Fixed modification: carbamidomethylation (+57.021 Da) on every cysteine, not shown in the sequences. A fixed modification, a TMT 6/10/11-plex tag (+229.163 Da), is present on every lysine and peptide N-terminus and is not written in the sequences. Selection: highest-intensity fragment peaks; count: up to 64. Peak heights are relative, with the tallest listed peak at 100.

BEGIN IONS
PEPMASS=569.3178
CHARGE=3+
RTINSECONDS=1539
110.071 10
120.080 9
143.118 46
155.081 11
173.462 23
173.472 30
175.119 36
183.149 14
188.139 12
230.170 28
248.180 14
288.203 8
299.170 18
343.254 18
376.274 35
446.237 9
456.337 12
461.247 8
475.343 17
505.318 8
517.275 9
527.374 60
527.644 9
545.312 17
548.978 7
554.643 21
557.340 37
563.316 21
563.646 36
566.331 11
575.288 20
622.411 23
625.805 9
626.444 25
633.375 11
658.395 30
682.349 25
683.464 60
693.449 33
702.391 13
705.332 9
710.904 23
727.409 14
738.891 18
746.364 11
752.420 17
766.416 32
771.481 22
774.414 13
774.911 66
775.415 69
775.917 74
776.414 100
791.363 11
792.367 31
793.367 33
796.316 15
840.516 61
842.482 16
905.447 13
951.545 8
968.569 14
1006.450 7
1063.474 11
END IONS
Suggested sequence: LLAVGPLSENTGQR, carrying a sodium ion in place of a proton (+21.982 Da) at an undetermined site [probable]
From protein: Pyruvate carboxylase (CTHT_0073000, G0SHQ5) | Location: 1070-1083 | Observed mass: 1704.932 Da
Ions assigned: 175.12 y1; 461.25 y4; 575.29 y5; 625.81 y12(2+); 682.35 y13(2+); 343.25 b1; 456.34 b2; 527.37 b3; 626.44 b4; 683.46 b5; 796.32 y7-NH3; 1006.45 y9-NH3; 1063.47 y10-NH3; 563.32 precursor-H2O(3+); 563.65 precursor-NH3(3+); 230.17 intact tag

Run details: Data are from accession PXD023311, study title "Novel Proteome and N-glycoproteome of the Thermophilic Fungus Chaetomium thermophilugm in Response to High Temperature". The sample originates from Thermochaetoides thermophila. Sample details: strain: CGMCC 3.17990; material: mycelium; medium: CCM medium; time: 3 days growth; temperature: 30, 50 and 55 °C mixed in one TMT set; fraction: 1. The proteins had been digested by trypsin. Instrument used: Q Exactive Plus. Fragmentation used: HCD.